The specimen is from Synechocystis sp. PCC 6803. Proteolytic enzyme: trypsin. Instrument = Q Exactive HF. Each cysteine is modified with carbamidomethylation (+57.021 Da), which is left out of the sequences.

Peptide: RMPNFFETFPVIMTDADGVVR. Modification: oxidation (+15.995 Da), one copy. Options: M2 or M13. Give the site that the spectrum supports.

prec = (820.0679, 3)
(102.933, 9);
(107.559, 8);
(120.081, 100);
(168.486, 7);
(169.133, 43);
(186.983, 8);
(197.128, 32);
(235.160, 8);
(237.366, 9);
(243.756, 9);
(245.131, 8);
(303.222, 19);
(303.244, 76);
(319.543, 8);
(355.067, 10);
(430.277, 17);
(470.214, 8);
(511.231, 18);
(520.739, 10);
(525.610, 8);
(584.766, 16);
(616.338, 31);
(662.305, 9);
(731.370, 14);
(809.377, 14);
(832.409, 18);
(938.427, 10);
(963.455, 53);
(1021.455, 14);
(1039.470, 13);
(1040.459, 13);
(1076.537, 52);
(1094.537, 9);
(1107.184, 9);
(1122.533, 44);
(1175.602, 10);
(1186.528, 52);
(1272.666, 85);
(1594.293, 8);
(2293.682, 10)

For y9 at 963.455, y10 at 1076.537 and y12 at 1272.666, M2 gives a match and placement on M13 gives none. M2 bears the modification, and the peptide is RM[Oxidation]PNFFETFPVIMTDADGVVR.

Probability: 99%
Peak identities:
ion	m/z
y4	430.277
y6	616.338
y7	731.370
y8	832.409
y9	963.455
y10	1076.537
y11	1175.602
y12	1272.666
b5	662.305
b6	809.377
b7	938.427
b8	1039.470
b9	1186.528
b8-H2O	1021.455
b8-H2O^2	511.231
b9-CH4SO	1122.533
b9-H2O^2	584.766
int. PV-CO	169.133
int. PV	197.128
int. IM	245.131
Imm-F	120.081